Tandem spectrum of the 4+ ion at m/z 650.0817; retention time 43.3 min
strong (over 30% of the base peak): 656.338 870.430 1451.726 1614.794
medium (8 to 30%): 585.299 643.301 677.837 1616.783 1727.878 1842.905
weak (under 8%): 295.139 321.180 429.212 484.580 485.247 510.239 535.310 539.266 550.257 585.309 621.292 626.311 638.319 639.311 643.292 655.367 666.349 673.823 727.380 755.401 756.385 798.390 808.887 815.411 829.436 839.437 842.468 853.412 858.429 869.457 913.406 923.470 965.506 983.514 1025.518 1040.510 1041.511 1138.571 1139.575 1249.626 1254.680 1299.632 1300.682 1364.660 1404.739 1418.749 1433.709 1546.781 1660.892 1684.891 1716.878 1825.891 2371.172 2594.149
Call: NLKNDAVDIYPSQVKDMMTISSK
Confidence: 99%
Formula: C111H185N29O38S2; Mass error: +3.9 ppm; Bond coverage: 12 of 22; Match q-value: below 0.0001; Protein match: T9SS C-terminal target domain-containing protein (D1632_17685, A0A3M7L5X6); Location: 200-222; Stretches of unproven order: N1-D5, S12-Q13, K15-M17, T19-I20, S21-K23
Marked peaks: y13 at 1451.73, b8 at 870.43, y14 at 1614.79, b6 at 656.34, y16 at 1842.91, y15 at 1727.88, b5 at 585.30, y12++ at 677.84, y13-H2O at 1433.71, y10 at 1139.58, b9 at 983.51, y13+++ at 484.58, y9 isotope at 1041.51, b7 at 755.40, int KNDA at 429.21, y11-H2O at 1249.63, b6-NH3 at 639.31, y6 at 666.35, y5 at 535.31, b6-H2O at 638.32, y9 at 1040.51, b8-NH3 at 853.41, y3 at 321.18, y16-NH3 at 1825.89, b9-H2O at 965.51

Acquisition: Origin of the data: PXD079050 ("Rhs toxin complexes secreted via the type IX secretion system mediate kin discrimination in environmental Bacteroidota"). Sample: Chryseobacterium nematophagum. Sample details: material: culture supernatant (secreted proteins); genotype: wild type; time: overnight culture; extract: TCA precipitation. Enzymatic digestion was performed using trypsin. Instrument for these spectra: timsTOF HT.